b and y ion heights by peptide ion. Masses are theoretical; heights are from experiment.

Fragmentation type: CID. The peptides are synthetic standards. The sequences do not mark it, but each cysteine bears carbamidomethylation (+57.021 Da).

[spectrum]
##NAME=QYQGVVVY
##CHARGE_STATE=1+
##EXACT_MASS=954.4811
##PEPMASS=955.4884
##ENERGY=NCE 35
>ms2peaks
- 774.414 / 100 <b7>
- 675.346 / 56 <b6>
- 576.278 / 26 <b5>
- 664.366 / 14 <y6>
- 420.188 / 9 <b3>
- 292.129 / 3 <b2>
- 477.209 / 1 <b4>

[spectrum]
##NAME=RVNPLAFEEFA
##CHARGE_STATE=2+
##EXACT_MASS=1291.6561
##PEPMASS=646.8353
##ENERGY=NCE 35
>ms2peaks
- 602.311 / 100 <b10 2+>
- 798.462 / 42 <b7>
- 1056.547 / 34 <b9>
- 528.777 / 25 <b9 2+>
- 580.357 / 19 <b5>
- 495.209 / 18 <y4>
- 927.505 / 11 <b8>
- 237.123 / 9 <y2>
- 370.220 / 9 <b3>
- 923.451 / 9 <y8>
- 713.314 / 8 <y6>
- 651.394 / 5 <b6>
- 366.166 / 4 <y3>
- 464.256 / 3 <b8 2+>
- 1037.494 / 2 <y9>

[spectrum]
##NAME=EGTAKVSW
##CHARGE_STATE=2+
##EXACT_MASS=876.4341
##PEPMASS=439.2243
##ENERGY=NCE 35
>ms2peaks
- 205.097 / 100 <y1>
- 292.129 / 91 <y2>
- 359.156 / 74 <b4>
- 519.293 / 46 <y4>
- 391.198 / 37 <y3>
- 187.071 / 11 <b2>
- 346.192 / 11 <y6 2+>
- 590.330 / 11 <y5>
- 673.352 / 11 <b7>
- 260.150 / 9 <y4 2+>
- 691.377 / 9 <y6>
- 337.179 / 6 <b7 2+>
- 374.703 / 6 <y7 2+>
- 586.320 / 6 <b6>
- 288.119 / 3 <b3>
- 487.251 / 3 <b5>

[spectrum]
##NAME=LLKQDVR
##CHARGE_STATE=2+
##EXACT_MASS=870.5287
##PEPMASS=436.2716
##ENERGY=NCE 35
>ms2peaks
- 323.188 / 100 <y5 2+>
- 645.368 / 70 <y5>
- 517.273 / 69 <y4>
- 274.187 / 56 <y2>
- 598.356 / 42 <b5>
- 379.730 / 40 <y6 2+>
- 389.214 / 13 <y3>
- 227.175 / 11 <b2>
- 483.329 / 7 <b4>
- 175.119 / 6 <y1>
- 355.270 / 6 <b3>
- 758.452 / 4 <y6>
- 242.168 / 3 <b4 2+>
- 697.424 / 3 <b6>

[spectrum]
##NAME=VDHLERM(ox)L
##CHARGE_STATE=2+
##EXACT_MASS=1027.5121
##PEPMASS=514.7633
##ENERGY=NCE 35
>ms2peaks
- 407.716 / 100 <y6 2+>
- 465.246 / 33 <b4>
- 375.698 / 27 <b6 2+>
- 564.281 / 25 <y4>
- 677.365 / 25 <y5>
- 352.162 / 16 <b3>
- 449.216 / 15 <b7 2+>
- 435.238 / 9 <y3>
- 594.288 / 6 <b5>
- 750.389 / 4 <b6>
- 814.424 / 4 <y6>
- 465.229 / 3 <y7 2+>
- 215.103 / 2 <b2>
- 279.137 / 2 <y2>
- 282.644 / 1 <y4 2+>
- 297.648 / 1 <b5 2+>

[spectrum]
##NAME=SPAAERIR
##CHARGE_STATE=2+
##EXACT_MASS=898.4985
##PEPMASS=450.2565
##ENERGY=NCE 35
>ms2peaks
- 444.304 / 100 <y3>
- 406.741 / 94 <y7 2+>
- 358.214 / 59 <y6 2+>
- 725.394 / 41 <b7>
- 175.119 / 35 <y1>
- 256.129 / 29 <b3>
- 185.092 / 24 <b2>
- 456.209 / 24 <b5>
- 327.166 / 18 <b4>
- 612.310 / 18 <b6>
- 644.384 / 18 <y5>
- 288.203 / 12 <y2>
- 322.696 / 12 <y5 2+>
- 573.347 / 12 <y4>
- 715.421 / 12 <y6>

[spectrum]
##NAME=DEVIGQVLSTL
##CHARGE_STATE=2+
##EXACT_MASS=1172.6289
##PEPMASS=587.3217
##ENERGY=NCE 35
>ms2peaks
- 532.334 / 100 <y5>
- 642.309 / 87 <b6>
- 717.414 / 41 <y7>
- 854.462 / 38 <b8>
- 741.378 / 36 <b7>
- 457.229 / 31 <b4>
- 830.498 / 30 <y8>
- 344.145 / 25 <b3>
- 433.266 / 23 <y4>
- 320.182 / 18 <y3>
- 514.251 / 16 <b5>
- 245.077 / 12 <b2>
- 941.494 / 8 <b9>
- 233.150 / 5 <y2>
- 660.393 / 5 <y6>
- 929.567 / 3 <y9>
- 1042.542 / 3 <b10>